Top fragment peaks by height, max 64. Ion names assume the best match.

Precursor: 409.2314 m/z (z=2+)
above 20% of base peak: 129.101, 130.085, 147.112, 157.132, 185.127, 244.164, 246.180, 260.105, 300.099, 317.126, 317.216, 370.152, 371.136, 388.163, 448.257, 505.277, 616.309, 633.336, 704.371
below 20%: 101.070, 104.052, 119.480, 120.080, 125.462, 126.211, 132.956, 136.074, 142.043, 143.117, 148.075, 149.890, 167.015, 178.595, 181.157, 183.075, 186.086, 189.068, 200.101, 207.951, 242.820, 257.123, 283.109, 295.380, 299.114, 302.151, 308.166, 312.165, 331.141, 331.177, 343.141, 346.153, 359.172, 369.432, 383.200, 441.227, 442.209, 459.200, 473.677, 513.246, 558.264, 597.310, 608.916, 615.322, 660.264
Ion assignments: 147.112: y1; 246.180: y2; 317.216: y3; 448.257: y4; 505.277: y5; 633.336: y6; 704.371: y7; 185.127: b2; 129.101: y1-H2O; 130.085: y1-NH3; 616.309: y6-NH3; 157.132: a2; 186.086: internal QG; 189.068: internal GM; 200.101: internal AQ; 257.123: internal AQG; 260.105: internal GMA; 302.151: internal MAV; 317.126: internal QGM; 359.172: internal GMAV; 388.163: internal AQGM; 101.070: Q immonium; 104.052: M immonium
Candidate: LAQGMAVK
How sure: firm
Other candidates: none in contention
Modified residues: none; Chemical formula: C35H64N10O10S; Theoretical neutral mass: 816.4528 Da; Bond coverage: 7 of 7; Neutral mass: 816.448 Da; Order not fixed by the main ion series: none

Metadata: Digestion enzyme: trypsin. Fragment spectra were generated by HCD and measured on Orbitrap Fusion Lumos.